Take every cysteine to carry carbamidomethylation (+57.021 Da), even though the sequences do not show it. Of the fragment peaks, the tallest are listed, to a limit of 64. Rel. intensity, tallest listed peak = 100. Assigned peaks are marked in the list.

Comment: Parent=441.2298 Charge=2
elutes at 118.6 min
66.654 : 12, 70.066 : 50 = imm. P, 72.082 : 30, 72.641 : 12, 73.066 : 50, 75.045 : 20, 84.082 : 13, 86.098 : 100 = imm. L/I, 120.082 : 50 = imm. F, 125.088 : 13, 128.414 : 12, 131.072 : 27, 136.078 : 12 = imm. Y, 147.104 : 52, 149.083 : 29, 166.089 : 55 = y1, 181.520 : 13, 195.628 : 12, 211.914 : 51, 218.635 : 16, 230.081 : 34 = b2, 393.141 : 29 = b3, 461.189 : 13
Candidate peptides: {"DNYIPIF": "75%"}

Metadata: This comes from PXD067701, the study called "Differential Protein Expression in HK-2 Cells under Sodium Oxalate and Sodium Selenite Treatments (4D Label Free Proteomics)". Species: Homo sapiens. Experimental condition: strain: HK-2; material: cells. The proteins were cleaved with trypsin. Peptides were fragmented with HCD and the spectra were recorded on Q Exactive.